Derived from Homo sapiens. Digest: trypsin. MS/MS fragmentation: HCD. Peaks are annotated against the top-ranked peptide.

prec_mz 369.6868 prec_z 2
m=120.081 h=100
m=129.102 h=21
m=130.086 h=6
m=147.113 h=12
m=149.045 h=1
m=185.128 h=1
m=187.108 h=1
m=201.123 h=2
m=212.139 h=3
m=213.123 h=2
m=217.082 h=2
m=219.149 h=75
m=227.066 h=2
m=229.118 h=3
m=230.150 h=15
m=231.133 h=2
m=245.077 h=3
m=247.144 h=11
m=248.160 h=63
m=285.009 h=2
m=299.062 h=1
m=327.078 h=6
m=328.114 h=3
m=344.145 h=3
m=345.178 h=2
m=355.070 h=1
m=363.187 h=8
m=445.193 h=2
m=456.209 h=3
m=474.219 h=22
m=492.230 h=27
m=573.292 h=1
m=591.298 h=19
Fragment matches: y1 +K at 147.113 | y2 +T at 248.160 | y3 +D at 363.187 | y4 +E at 492.230 | y5 +V at 591.298 | b2 +FV at 247.144 | y1-H2O at 129.102 | y1-NH3 at 130.086 | y2-H2O at 230.150 | y2-NH3 at 231.133 | y3-H2O at 345.178 | y4-H2O at 474.219 | y5-H2O at 573.292 | a2 at 219.149 | internal-VE-CO at 201.123 | internal-DT at 217.082 | internal-ED-H2O at 227.066 | internal-VE at 229.118 | internal-ED at 245.077 | internal-VED at 344.145 | internal-VEDT at 445.193 | imm(F) at 120.081
Putative IDs:
  FVEDTK, 99%
Modified residues: none | Elemental formula: C33H51N7O12 | Intensity explained: 94% | Bonds covered: 5 of 5